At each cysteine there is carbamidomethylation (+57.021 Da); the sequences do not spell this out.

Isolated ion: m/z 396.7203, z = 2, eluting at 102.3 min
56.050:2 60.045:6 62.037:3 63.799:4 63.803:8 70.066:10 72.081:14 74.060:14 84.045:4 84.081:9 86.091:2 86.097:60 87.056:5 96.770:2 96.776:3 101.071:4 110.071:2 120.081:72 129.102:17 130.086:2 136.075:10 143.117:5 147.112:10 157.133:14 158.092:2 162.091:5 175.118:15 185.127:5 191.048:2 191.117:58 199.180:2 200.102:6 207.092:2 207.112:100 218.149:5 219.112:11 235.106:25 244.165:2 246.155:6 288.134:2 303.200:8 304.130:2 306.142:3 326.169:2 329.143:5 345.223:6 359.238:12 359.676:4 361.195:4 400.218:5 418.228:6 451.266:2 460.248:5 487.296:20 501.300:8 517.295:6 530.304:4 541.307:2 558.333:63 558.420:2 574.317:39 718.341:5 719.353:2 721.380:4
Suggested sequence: SFAQLAR, 98%
Modified residues: none; Share of listed intensity explained: 66%; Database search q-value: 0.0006; Measured neutral mass: 791.426 Da; Residues the ladder does not order: S1-F2
Assignments:
56.050 2 unknown
60.045 6 a1
62.037 3 unknown
63.799 4 unknown
63.803 8 unknown
70.066 10 unknown
72.081 14 unknown
74.060 14 unknown
84.045 4 immonium Q-NH3
84.081 9 unknown
86.091 2 unknown
86.097 60 immonium L/I
87.056 5 unknown
96.770 2 unknown
96.776 3 unknown
101.071 4 immonium Q
110.071 2 unknown
120.081 72 immonium F
129.102 17 unknown
130.086 2 unknown
136.075 10 unknown
143.117 5 unknown
147.112 10 unknown
157.133 14 internal-LA-CO
158.092 2 y1-NH3
162.091 5 unknown
175.118 15 y1
185.127 5 internal-LA
191.048 2 unknown
191.117 58 internal-FA-CO
199.180 2 unknown
200.102 6 internal-AQ
207.092 2 unknown
207.112 100 a2
218.149 5 unknown
219.112 11 internal-FA
235.106 25 b2
244.165 2 unknown
246.155 6 y2
288.134 2 b3-H2O
303.200 8 unknown
304.130 2 unknown
306.142 3 b3
326.169 2 unknown
329.143 5 unknown
345.223 6 unknown
359.238 12 y3
359.676 4 unknown
361.195 4 unknown
400.218 5 unknown
418.228 6 unknown
451.266 2 unknown
460.248 5 unknown
487.296 20 y4
501.300 8 unknown
517.295 6 unknown
530.304 4 unknown
541.307 2 y5-NH3
558.333 63 y5
558.420 2 unknown
574.317 39 unknown
718.341 5 unknown
719.353 2 unknown
721.380 4 unknown

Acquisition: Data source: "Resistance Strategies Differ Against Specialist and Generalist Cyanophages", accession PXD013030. Proteins extracted in 2% SDC with sonication, reduced, alkylated and digested twice with trypsin, desalted on C18 tips; label-free reverse-phase nanoLC (180 min gradient) on a Q Exactive Plus, positive mode, top-10 HCD. Sample details: organism: Synechococcus; treatment: cyanophage infection. enzyme=trypsin. Ion dissociation was performed by HCD.